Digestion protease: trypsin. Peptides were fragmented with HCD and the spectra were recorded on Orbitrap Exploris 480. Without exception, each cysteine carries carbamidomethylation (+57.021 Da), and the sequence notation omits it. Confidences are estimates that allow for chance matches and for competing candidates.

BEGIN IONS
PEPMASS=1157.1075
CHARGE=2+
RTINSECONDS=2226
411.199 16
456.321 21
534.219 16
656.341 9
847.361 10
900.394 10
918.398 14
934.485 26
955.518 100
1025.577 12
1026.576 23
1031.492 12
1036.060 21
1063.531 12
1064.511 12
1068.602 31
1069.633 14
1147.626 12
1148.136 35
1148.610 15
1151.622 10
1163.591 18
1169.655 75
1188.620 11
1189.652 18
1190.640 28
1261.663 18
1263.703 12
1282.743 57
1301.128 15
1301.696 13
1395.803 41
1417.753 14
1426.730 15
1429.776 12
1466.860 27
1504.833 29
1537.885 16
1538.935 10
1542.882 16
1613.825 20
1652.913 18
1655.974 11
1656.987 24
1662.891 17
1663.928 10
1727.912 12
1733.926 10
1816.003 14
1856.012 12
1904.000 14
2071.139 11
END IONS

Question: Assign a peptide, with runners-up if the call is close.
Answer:
1. GGGAPASYDAALLTLPEEQALLR (confidence 0.99)

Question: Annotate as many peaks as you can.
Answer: 955.52 -> y8, 1169.66 -> y10, 1282.74 -> y11, 1395.80 -> y12, 1068.60 -> y9, 1466.86 -> y13, 1036.06 -> y19(2+), 1652.91 -> y15, 411.20 -> b6, 534.22 -> internal PASYD, 1537.89 -> y14, 1148.61 -> p-NH3(2+), 918.40 -> b11, 1816.00 -> y16, 1031.49 -> b12, 2071.14 -> y19, 900.39 -> b11-H2O, 847.36 -> b10, 1151.62 -> y10-H2O